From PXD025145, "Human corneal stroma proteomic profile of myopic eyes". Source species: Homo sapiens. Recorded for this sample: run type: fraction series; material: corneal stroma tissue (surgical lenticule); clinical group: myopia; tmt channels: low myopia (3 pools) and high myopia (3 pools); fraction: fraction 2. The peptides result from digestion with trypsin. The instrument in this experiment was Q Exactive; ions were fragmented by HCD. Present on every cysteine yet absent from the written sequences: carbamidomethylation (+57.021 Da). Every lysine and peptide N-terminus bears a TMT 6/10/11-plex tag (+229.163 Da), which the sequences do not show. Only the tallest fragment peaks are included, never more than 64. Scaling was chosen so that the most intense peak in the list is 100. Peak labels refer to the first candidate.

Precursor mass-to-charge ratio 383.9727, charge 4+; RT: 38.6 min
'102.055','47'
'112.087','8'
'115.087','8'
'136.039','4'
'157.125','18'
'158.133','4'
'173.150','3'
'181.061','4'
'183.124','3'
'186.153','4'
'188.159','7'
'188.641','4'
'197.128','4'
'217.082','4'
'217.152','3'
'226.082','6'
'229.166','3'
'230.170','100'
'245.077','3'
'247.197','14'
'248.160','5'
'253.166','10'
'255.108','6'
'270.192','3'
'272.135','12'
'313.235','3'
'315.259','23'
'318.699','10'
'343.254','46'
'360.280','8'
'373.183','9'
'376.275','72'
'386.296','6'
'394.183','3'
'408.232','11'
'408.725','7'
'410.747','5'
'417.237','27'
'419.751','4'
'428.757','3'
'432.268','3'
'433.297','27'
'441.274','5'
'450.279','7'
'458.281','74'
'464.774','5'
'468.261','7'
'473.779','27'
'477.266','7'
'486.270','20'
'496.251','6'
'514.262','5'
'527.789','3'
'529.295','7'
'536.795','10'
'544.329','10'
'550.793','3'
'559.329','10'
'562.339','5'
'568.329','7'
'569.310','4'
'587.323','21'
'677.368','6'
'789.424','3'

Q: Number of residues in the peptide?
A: 9 amino acid residues.

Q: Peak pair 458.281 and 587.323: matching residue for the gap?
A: The match is glutamate (E): gap 129.042, residue mass 129.043.

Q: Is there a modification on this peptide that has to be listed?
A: None to report.

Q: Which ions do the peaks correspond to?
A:
mz,ion
376.275,y1+ +K
188.641,y1++
433.297,y2+ +G
217.152,y2++
562.339,y3+ +E
677.368,y4+ +D
417.237,y5++ +R
473.779,y6++ +L
343.254,b1+ +L
458.281,b2+ +D
587.323,b3+ +E
428.757,b5++ +LR
486.270,b6++ +D
550.793,b7++ +E
544.329,y3-H2O+
408.232,y5-H2O++
408.725,y5-NH3++
464.774,y6-H2O++
529.295,y7-H2O++
569.310,b3-H2O+
419.751,b5-H2O++
477.266,b6-H2O++
315.259,a1+
559.329,a3+
217.082,internal DE-CO
245.077,internal DE
270.192,internal LR
272.135,internal RD
514.262,internal DELR
102.055,imm(E)
112.087,imm(R-NH3)
230.170,intact tag

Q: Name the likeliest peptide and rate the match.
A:
#1 LDELRDEGK: near certain

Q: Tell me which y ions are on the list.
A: y1, y2, y3, y4, y5 and y6.

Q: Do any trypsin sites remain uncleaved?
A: 1 altogether: after R5.

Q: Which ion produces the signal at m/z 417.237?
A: That peak, m/z 417.237, is y5++: the last 5 residues (RDEGK), charge 2+.

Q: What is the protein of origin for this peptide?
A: Albumin (ALB, P02768), residues 206 to 214.